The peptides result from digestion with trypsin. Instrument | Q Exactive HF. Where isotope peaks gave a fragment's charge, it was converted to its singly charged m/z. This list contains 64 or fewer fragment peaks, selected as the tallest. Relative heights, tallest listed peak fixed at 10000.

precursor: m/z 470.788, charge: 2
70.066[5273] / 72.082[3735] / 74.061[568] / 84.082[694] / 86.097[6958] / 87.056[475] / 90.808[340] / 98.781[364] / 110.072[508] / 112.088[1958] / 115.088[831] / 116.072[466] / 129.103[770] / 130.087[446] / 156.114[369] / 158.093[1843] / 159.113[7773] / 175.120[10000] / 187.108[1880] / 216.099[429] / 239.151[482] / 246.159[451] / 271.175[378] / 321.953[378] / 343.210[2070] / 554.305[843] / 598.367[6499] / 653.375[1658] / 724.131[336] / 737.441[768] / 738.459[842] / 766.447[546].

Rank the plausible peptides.
SVRPNVIR (prob. 0.98)

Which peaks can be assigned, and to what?
70.066 = immonium P | 72.082 = immonium V | 86.097 = immonium L/I | 87.056 = immonium N | 112.088 = immonium R-NH3 | 158.093 = y1-NH3 | 159.113 = a2 | 175.120 = y1 | 187.108 = b2 | 271.175 = y2-NH3 | 343.210 = b3 | 554.305 = b5 | 598.367 = y5 | 653.375 = b6 | 737.441 = y6-NH3

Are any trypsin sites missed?
No, none.

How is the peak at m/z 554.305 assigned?
The peak at m/z 554.305 comes from b5, that is, the first 5 residues (SVRPN), charge 1+.